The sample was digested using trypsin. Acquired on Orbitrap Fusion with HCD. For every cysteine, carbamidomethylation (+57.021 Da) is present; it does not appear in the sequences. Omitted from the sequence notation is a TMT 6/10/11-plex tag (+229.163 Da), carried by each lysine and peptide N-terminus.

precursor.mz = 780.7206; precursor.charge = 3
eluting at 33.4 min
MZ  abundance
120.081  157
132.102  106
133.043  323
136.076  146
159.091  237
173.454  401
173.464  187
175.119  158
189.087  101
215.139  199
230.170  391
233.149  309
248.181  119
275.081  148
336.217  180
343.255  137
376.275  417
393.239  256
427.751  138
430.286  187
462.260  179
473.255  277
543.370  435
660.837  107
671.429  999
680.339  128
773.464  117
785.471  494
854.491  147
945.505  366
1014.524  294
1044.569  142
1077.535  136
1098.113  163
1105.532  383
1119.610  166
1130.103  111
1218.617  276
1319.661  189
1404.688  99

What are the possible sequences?
LSLQNCCLTGAGCGVLSSTL - very high, 99%

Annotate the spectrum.
- 132.10: y1
- 233.15: y2
- 343.26: b1
- 430.29: b2
- 543.37: b3
- 671.43: b4
- 785.47: b5
- 945.51: b6
- 1105.53: b7
- 1218.62: b8
- 1319.66: b9
- 215.14: y2-18
- 1077.54: a7
- 189.09: internal ST
- 275.08: internal NC
- 133.04: imm C(cam)
- 230.17: cleaved tag

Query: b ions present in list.
b1, b2, b3, b4, b5, b6, b7, b8 and b9.

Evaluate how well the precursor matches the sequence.
Theoretical m/z 780.7235; mass error -3.7 ppm.